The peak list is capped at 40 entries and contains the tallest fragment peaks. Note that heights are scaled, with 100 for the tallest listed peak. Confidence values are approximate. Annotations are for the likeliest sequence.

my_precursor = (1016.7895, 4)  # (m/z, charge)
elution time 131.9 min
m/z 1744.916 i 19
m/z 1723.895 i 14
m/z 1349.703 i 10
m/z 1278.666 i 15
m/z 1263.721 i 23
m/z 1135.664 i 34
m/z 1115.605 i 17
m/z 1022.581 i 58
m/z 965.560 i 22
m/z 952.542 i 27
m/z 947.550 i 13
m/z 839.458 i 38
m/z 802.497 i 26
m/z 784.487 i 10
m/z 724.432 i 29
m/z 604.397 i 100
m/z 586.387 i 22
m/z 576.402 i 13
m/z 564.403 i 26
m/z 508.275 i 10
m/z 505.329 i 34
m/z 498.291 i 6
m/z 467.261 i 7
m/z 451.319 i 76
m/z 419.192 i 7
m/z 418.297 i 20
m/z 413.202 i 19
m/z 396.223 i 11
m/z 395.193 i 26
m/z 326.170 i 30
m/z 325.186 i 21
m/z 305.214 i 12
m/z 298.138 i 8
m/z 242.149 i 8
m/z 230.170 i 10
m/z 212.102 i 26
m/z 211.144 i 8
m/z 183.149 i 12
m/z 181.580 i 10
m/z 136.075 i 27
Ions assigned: 136.075 [imm(Y)] | 183.149 [internal PL-CO] | 211.144 [internal PL] | 212.102 [internal PN] | 242.149 [internal LQ] | 305.214 [cleaved tag] | 325.186 [internal IPN] | 326.170 [internal PLD] | 396.223 [internal PNLA] | 413.202 [internal PLDS] | 418.297 [b1] | 419.192 [internal PTYG] | 451.319 [y1] | 467.261 [internal PNLAA] | 505.329 [b2] | 564.403 [y2] | 576.402 [a3] | 586.387 [b3-H2O] | 604.397 [b3] | 724.432 [y3] | 784.487 [b5-H2O] | 802.497 [b5] | 839.458 [y4] | 947.550 [b6-H2O] | 952.542 [y5] | 965.560 [b6] | 1022.581 [b7] | 1115.605 [y6] | 1135.664 [b8] | 1263.721 [b9] | 1278.666 [y7] | 1349.703 [y8] | 1723.895 [b13] | 1744.916 [y12]
Top candidate: [+304.2071]-LSVPTYGLQC[+57.0215]TQAAPLDSIPNLAAYYIDC[+57.0215]IK[+304.2071]
Probability: 0.99
PTMs: a TMTpro tag on the N-terminus, carbamidomethylation on C10, carbamidomethylation on C29 and a TMTpro tag on K31
Error: -0.2 ppm
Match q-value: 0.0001
Source protein: Fatty acid synthase (Fasn, P19096)
Protein positions: 2257-2287
Measured neutral mass: 4063.129 Da
Stretches of unproven order: P4-T5, C10-A13, A14-I19, P20-A23

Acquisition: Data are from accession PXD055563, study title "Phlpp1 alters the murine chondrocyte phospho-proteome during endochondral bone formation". This one is from Mus musculus. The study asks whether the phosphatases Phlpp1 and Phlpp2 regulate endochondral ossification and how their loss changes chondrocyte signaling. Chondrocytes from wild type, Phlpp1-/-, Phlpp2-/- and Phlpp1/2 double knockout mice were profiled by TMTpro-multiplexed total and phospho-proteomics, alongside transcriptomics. The peptides result from digestion with trypsin. Acquired on Orbitrap Fusion Lumos.